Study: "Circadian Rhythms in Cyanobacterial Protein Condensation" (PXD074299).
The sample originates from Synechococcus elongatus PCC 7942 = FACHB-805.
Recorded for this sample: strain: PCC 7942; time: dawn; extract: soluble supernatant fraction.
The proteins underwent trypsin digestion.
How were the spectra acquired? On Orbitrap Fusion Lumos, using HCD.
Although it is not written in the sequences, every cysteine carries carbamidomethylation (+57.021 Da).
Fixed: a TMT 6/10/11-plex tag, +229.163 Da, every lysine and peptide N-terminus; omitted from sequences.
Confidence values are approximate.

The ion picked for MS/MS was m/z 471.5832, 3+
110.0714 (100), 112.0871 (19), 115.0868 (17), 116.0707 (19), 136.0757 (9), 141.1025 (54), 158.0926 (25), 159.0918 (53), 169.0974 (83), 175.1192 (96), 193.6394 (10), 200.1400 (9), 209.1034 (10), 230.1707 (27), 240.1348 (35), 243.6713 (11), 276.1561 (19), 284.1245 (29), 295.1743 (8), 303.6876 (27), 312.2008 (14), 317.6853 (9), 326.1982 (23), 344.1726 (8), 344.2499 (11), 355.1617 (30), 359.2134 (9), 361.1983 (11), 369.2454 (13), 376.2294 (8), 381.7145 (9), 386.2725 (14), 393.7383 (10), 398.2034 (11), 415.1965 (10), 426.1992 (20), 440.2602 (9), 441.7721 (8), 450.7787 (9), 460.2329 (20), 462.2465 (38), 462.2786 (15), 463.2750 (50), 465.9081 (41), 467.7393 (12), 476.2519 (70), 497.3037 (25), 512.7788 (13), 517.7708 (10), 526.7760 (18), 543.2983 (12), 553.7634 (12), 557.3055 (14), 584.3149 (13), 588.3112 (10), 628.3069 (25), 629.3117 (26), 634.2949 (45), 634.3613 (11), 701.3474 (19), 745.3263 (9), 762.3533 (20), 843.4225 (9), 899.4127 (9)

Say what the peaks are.
175.12 -> y1, 361.20 -> y2, 462.25 -> y3, 634.29 -> y5, 762.35 -> y6, 899.41 -> y7, 386.27 -> b1, 193.64 -> b1^2, 326.20 -> b3^2, 476.25 -> b6^2, 526.78 -> b7^2, 158.09 -> y1-NH3, 344.17 -> y2-NH3, 745.33 -> y6-NH3, 497.30 -> b2-NH3, 634.36 -> b3-NH3, 317.69 -> b3-NH3^2, 381.71 -> b4-NH3^2, 467.74 -> b6-NH3^2, 517.77 -> b7-H2O^2, 465.91 -> precursor-NH3^3, 110.07 -> immonium H, 112.09 -> immonium R-NH3, 159.09 -> immonium W, 230.17 -> tag ion

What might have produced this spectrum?
RQHQGDTWR (near certain, 99%)

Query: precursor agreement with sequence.
m/z calculated: 471.5830. Resulting error: +0.4 ppm.

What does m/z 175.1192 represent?
m/z 175.1192 corresponds to y1, i.e. the last residue (R), charge 1+.

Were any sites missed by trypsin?
It contains 1, located after R1.